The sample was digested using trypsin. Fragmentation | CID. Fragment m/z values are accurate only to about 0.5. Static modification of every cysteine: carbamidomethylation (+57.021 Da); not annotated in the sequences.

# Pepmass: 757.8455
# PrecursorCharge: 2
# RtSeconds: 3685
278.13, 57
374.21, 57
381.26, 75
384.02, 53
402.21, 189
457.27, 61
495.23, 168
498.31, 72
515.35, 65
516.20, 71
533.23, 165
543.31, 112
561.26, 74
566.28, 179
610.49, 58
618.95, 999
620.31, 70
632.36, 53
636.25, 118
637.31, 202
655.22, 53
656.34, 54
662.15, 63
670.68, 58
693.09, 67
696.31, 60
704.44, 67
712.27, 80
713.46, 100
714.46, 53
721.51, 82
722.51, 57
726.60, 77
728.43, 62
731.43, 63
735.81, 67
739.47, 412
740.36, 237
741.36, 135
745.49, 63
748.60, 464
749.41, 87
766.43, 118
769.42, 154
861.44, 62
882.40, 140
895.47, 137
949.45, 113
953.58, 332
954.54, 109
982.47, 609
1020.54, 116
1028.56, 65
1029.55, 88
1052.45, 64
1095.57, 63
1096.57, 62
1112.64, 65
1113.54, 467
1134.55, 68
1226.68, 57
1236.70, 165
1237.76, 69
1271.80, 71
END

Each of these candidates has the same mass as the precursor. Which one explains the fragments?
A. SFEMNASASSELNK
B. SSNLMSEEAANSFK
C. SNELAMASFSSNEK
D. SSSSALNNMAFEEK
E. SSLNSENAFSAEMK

Option B, SSNLMSEEAANSFK. Matched b and y ions by option: 5 for A, 19 for B, 2 for C, 5 for D and 7 for E.

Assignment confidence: secure
Assignments:
- a4, 374.21
- y3, 381.26
- b4, 402.21
- y4, 495.23
- b5-H2O, 515.35
- b5-NH3, 516.20
- b5, 533.23
- y5, 566.28
- y6, 637.31
- b7-H2O, 731.43
- precursor-H2O²⁺, 748.60
- y7, 766.43
- b8-NH3, 861.44
- y8, 895.47
- b9, 949.45
- y9, 982.47
- b10, 1020.54
- y10-H2O, 1095.57
- y10, 1113.54
- b11, 1134.55
- y11, 1226.68